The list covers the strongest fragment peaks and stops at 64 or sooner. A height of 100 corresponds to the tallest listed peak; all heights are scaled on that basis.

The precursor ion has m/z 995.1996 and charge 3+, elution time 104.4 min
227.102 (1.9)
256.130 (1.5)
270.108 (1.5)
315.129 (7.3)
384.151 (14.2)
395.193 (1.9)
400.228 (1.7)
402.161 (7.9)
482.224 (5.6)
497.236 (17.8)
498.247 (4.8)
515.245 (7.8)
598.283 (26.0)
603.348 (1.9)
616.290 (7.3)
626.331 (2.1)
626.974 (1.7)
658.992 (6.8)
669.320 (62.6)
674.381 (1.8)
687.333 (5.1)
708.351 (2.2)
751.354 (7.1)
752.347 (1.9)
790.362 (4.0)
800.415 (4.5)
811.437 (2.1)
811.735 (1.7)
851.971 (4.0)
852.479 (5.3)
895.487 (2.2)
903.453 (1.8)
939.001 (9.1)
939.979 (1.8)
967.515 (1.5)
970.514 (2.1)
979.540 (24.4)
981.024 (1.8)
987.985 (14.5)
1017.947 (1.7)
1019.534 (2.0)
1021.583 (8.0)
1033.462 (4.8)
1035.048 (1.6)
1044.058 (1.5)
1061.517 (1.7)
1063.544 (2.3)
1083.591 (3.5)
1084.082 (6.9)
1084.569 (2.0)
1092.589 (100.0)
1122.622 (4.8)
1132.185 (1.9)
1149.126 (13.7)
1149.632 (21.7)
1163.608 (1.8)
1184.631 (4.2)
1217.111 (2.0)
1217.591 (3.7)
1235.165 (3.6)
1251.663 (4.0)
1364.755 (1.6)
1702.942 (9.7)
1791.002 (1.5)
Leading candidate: (carb)-AAESLTAIPEPASPQLLETPIHASQIQK
ID confidence: 99%
Modified residues: carbamylation on the N-terminus; Theoretical neutral mass: 2982.5662 Da; Precursor error: +3.6 ppm; Taxon: Homo sapiens
Annotation: 603.348 = y5 | 674.381 = y6 | 811.437 = y7 | 1021.583 = y9 | 1122.622 = y10 | 1251.663 = y11 | 626.331 = y11(2+) | 1364.755 = y12 | 1702.942 = y15 | 851.971 = y15(2+) | 895.487 = y16(2+) | 979.540 = y18(2+) | 1044.058 = y19(2+) | 1092.589 = y20(2+) | 1149.126 = y21(2+) | 1184.631 = y22(2+) | 1235.165 = y23(2+) | 315.129 = b3 | 402.161 = b4 | 515.245 = b5 | 616.290 = b6 | 687.333 = b7 | 800.415 = b8 | 1035.048 = y19-H2O(2+) | 1083.591 = y20-H2O(2+) | 1084.082 = y20-NH3(2+) | 384.151 = b4-H2O | 497.236 = b5-H2O | 598.283 = b6-H2O | 669.320 = b7-H2O | 227.102 = internal PE | 256.130 = internal PAS | 395.193 = internal PEPA | 482.224 = internal PEPAS | 852.479 = y15(2+)+i | 1149.632 = y21(2+)+i

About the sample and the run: This one is from Homo sapiens. Sample conditions: strain: U2OS; treatment: hydroxyurea; time: 24 h; extract: His10-SUMO-2 conjugate purification (denaturing). The enzyme used for digestion was trypsin. The spectra were recorded with HCD fragmentation.